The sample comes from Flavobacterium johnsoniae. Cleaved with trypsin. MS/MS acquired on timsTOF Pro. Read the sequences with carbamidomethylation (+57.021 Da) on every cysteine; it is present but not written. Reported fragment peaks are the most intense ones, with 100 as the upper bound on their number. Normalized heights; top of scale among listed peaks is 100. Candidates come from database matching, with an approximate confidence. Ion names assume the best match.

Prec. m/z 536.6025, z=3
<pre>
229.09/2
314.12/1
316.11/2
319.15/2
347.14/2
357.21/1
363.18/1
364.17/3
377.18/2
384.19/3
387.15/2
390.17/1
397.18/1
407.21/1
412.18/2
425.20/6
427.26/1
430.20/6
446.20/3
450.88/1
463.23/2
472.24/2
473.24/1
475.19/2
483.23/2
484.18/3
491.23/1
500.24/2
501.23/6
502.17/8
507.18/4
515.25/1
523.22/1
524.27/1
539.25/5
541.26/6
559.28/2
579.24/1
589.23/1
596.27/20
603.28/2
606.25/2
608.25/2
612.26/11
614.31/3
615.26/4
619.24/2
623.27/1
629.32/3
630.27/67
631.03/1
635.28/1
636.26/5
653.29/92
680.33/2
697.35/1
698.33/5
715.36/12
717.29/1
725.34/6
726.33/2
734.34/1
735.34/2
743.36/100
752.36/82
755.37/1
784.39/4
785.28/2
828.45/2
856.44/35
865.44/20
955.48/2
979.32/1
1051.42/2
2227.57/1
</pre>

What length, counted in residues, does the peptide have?
A total of 15 residues.

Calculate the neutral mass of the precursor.
1606.786 Da, from (m/z − 1.00728) × 3.

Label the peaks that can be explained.
m/z 425.20: y(3) +YDK
m/z 539.25: y(4) +N
m/z 596.27: y(5) +G
m/z 653.29: y(6) +G
m/z 752.36: y(7) +V
m/z 865.44: y(8) +I
m/z 430.20: b(4)
m/z 501.23: b(5) +A
m/z 630.27: b(6) +E
m/z 743.36: b(7) +I
m/z 856.44: b(8) +I
m/z 579.24: y(5)-NH3
m/z 635.28: y(6)-H2O
m/z 636.26: y(6)-NH3
m/z 734.34: y(7)-H2O
m/z 735.34: y(7)-NH3
m/z 412.18: b(4)-H2O
m/z 612.26: b(6)-H2O
m/z 725.34: b(7)-H2O
m/z 726.33: b(7)-NH3
m/z 363.18: b(7)-H2O++
m/z 473.24: a(5)
m/z 715.36: a(7)
m/z 828.45: a(8)
m/z 229.09: internal-GGN
m/z 316.11: internal-DAE
m/z 427.26: internal-AEII

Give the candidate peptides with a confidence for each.
#1 KDADAEIIVGGNYDK: confident, 99%

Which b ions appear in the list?
b4, b5, b6, b7 and b8.

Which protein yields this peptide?
L-glutamate gamma-semialdehyde dehydrogenase (BKM63_09760, A0A1J7CK39), residues 387 to 401 (not unique: other genes encoding it, 1).

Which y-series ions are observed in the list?
y3, y4, y5, y6, y7 and y8.

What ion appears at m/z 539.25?
Identity of m/z 539.25: y(4) - the last 4 residues (NYDK), charge 1+.